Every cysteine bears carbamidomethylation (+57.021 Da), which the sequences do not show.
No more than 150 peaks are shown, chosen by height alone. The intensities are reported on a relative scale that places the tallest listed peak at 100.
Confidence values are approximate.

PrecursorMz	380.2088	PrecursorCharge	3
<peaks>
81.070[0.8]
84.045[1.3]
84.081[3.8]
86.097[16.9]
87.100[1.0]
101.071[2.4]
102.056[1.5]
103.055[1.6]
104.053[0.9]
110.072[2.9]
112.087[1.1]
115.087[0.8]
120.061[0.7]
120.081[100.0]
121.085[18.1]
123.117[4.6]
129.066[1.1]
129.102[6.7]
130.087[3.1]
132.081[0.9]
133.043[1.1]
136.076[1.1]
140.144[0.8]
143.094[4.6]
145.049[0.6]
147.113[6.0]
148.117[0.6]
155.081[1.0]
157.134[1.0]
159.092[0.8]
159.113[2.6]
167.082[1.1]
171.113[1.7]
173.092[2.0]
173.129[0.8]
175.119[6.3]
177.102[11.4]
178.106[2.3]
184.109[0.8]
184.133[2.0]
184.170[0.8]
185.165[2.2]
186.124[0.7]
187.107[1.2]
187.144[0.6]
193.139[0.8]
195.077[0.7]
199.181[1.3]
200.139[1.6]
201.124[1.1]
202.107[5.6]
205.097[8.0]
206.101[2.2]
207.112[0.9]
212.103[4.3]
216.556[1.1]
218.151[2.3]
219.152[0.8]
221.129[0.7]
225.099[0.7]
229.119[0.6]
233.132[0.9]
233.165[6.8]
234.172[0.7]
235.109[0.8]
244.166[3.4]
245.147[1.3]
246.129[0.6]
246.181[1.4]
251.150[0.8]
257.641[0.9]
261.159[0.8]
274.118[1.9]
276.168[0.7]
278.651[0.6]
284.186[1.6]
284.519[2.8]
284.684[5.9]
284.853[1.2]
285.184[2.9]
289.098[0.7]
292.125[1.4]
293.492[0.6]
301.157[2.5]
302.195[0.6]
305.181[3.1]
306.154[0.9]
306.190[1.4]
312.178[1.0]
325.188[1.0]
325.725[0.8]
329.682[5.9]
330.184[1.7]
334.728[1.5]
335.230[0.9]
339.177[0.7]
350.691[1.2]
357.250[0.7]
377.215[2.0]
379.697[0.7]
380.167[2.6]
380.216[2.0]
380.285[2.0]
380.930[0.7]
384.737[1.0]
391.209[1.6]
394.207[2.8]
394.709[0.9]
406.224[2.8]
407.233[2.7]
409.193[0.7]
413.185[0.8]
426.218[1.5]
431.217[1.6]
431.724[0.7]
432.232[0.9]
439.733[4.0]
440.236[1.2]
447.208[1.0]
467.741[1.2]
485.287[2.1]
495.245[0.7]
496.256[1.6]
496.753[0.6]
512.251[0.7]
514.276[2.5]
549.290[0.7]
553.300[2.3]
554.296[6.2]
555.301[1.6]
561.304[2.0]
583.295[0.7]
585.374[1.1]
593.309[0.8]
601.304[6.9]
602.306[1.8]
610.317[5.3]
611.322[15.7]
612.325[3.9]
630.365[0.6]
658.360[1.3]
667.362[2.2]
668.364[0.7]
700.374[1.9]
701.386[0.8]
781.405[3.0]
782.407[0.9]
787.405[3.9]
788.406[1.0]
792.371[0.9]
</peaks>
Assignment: FLPNLQNHR
Estimated confidence: 0.98
PTMs: none
Chemical formula: C51H79N17O13
Matched intensity: 45%
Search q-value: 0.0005
Stretches of unproven order: F1-L2, L5-Q6
Fragment matches: y1 = 175.119; y2 = 312.178; y3 = 426.218; y5 = 667.362; y6 = 781.405; y6++ = 391.209; y7++ = 439.733; y7+++ = 293.492; b2 = 261.159; y3-NH3 = 409.193; y3-NH3++ = 205.097; y7-NH3++ = 431.217; a2 = 233.165; internal PN-CO = 184.109; internal PN = 212.103; internal LPN = 325.188; internal QNH = 380.167; imm Q-NH3 = 84.045; imm L/I = 86.097; imm Q = 101.071; imm H = 110.072; imm R-NH3 = 112.087; imm F = 120.081; imm L/I iso1 = 87.100; imm F iso1 = 121.085; y7++ iso1 = 440.236; y5 iso1 = 668.364; y6 iso1 = 782.407
Apparently also in the isolation window: FGFSVSHTTR (3+), giving y2 = 276.168; y3 = 377.215; y4 = 514.276; y5 = 601.304; y6 = 700.374; y7 = 787.405

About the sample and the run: Proteolytic enzyme: trypsin. Acquisition: HCD on Q Exactive HF-X.